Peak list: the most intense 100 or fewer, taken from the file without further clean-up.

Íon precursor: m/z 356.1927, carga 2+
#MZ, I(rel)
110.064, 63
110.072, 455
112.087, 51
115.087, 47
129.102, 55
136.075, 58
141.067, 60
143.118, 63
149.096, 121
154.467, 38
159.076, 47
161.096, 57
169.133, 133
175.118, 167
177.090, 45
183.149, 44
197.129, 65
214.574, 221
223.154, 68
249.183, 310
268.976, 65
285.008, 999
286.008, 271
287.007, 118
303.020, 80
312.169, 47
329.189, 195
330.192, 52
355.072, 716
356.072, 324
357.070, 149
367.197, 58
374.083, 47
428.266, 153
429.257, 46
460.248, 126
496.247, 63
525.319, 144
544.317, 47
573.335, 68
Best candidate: ADPVGPR
Match probability: 95%
PTMs: none
Calculated mass: 710.3711 Da
Matched intensity: 14%
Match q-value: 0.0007
Protein match: TIGR03089 family protein (Rv3268, P96873)
Position in protein: 18-24
Species: Mycobacterium tuberculosis
Neutral mass: 710.371 Da
Assignments:
| m/z | ion |
|---|---|
| 112.087 | R-NH3 immonium |
| 159.076 | a2 |
| 175.118 | y1 |
| 312.169 | y3-NH3 |
| 329.189 | y3 |
| 330.192 | y3 isotope |
| 428.266 | y4 |
| 525.319 | y5 |

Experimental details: The biological material was derived from Mycobacterium tuberculosis. Proteogenomic and multi-omics characterisation of Mycobacterium tuberculosis strain RUS_B0, a representative of the Beijing B0/W148 cluster, compared with reference strain H37Rv. Label-free proteomics of cultured cells was combined with genome and RNA-seq data to find expression differences, correct gene start sites and identify new genes; the H37Rv proteome came from a separate dataset. Sample conditions: material: cells; medium: Middlebrook 7H9 with OADC; extract: whole-cell lysate, in-gel trypsin digest. Protease for the digest: trypsin. The measurements were made on Q Exactive.